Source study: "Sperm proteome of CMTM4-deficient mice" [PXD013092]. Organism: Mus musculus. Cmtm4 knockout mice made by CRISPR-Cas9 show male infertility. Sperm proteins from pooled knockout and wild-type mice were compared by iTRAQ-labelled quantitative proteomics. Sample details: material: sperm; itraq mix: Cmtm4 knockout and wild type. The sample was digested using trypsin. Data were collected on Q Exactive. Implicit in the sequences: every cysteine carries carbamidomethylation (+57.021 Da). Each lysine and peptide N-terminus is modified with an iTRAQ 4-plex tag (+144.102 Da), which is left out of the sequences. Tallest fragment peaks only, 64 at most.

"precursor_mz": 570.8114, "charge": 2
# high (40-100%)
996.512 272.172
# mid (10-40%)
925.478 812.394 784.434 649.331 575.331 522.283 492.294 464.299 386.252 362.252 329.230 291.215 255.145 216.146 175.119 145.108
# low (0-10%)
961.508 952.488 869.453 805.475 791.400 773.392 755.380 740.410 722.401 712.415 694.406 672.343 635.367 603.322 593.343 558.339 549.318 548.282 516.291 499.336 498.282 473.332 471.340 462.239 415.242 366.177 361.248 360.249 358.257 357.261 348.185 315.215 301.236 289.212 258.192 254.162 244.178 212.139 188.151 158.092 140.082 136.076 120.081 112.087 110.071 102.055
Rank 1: ALYTFEPR - near certain, 99%
Mods: only the fixed ones | Chemical formula: C51[13C]3H81N12[15N]O14 | Theoretical neutral mass: 1139.6097 Da | Precursor mass error: -1.3 ppm | Share of listed intensity explained: 61% | Backbone bonds with an ion: 7 of 7 | Order taken from the database: none
Fragment ions: {"102.055": "imm(E)", "112.087": "imm(R-NH3)", "120.081": "imm(F)", "136.076": "imm(Y)", "145.108": "intact tag", "158.092": "y1-NH3+", "175.119": "y1+", "188.151": "a1+", "216.146": "b1+", "254.162": "y2-H2O+", "255.145": "y2-NH3+", "272.172": "y2+", "301.236": "a2+", "329.230": "b2+", "464.299": "a3+", "492.294": "b3+", "548.282": "y4+", "575.331": "b4-H2O+", "593.343": "b4+", "649.331": "y5+", "712.415": "a5+", "722.401": "b5-H2O+", "740.410": "b5+", "812.394": "y6+", "869.453": "b6+", "925.478": "y7+"}